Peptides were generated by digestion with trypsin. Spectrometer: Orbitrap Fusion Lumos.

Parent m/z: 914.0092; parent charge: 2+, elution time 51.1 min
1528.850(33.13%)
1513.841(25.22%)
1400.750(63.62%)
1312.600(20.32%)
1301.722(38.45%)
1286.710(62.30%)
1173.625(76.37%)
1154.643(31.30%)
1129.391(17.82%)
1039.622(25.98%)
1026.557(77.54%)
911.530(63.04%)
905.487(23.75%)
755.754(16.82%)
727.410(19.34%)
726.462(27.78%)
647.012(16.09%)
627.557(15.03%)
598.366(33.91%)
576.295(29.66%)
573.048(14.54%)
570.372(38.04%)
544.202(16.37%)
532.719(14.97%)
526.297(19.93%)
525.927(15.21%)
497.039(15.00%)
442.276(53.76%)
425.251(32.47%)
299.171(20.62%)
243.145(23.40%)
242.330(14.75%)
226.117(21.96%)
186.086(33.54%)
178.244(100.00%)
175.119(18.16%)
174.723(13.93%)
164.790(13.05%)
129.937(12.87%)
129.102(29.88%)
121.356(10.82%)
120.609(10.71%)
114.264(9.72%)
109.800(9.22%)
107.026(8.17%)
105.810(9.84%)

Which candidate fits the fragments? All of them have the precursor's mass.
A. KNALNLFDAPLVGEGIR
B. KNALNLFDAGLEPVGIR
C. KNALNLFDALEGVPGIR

(C)
Matched b and y ions: 8 for A, 8 for B and 11 for C.

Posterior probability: 99%
Assigned peaks: y1 (175.12) | int(NA) (186.09) | b2-NH3 (226.12) | b2 (243.15) | int(NAL) (299.17) | y4-NH3 (425.25) | y4 (442.28) | y6 (598.37) | y7 (727.41) | y9 (911.53) | y10 (1026.56) | y11 (1173.63) | y12 (1286.71) | y13 (1400.75) | y14 (1513.84)